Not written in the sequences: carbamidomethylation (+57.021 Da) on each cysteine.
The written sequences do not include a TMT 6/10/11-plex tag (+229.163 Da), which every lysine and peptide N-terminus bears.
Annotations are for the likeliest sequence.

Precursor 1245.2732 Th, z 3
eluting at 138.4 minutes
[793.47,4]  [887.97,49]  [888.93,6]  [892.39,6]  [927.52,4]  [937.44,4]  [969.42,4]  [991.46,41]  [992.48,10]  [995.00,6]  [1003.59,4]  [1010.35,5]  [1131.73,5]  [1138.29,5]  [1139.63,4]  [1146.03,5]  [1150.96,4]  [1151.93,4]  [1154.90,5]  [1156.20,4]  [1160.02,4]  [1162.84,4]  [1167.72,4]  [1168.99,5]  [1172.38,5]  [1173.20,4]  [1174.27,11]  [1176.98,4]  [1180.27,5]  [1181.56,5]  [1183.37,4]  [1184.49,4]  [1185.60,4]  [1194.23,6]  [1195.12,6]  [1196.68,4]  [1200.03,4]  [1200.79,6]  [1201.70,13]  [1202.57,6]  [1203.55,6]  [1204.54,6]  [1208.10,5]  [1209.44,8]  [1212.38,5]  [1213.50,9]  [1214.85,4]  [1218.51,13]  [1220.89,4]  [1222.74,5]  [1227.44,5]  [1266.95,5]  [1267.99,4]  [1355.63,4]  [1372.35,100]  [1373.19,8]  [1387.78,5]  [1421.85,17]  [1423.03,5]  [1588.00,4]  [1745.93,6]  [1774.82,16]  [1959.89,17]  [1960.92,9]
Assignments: 1003.59 y_6; 1131.73 y_7 +Q; 1218.51 y_8 +S; 1774.82 y_13; 887.97 y_13^2+; 937.44 y_14^2+ +V; 995.00 y_15^2+ +D; 1174.27 y_19^2+; 1266.95 y_21^2+ +GE; 1372.35 y_23^2+ +PI; 1421.85 y_24^2+ +V; 793.47 b_5; 892.39 b_6 +V; 991.46 b_7 +V; 1201.70 b_9 +PI; 1387.78 b_11 +GE; 1745.93 b_15; 1959.89 b_17 +DV; 1194.23 b_21^2+; 992.48 b_7 13C; 1202.57 b_9 13C; 1960.92 b_17 13C
Best hit: SSM[Oxidation]QNVVPIGEGDSVDVPQDSESQLQEQEK
Probability: 90%
Lower-ranked matches: none close
Modified residues: oxidation on M3
Elemental formula: C149[13C]8H255N39[15N]2O61S
Monoisotopic mass: 3732.8042 Da
Mass error: -1.7 ppm
Bond coverage: 12 of 29
Source protein: Pleckstrin homology domain-containing family A member 6 (Plekha6, Q7TQG1)
Location: 1086-1115
Organism: Mus musculus
Neutral mass: 3732.798 Da
Residues whose order the peaks leave open: S1-N5, P8-I9, G10-E11, G12-V15, P18-S21, L25-K30

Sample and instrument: The sample under study is from Mus musculus. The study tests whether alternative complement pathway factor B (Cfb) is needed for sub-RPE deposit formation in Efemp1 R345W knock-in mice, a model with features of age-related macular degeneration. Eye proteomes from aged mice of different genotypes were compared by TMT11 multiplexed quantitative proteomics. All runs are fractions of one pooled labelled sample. Digestion: trypsin. Spectra were acquired by CID fragmentation; the instrument was Orbitrap Fusion Lumos. Expect fragment mass errors of up to 0.5 m/z.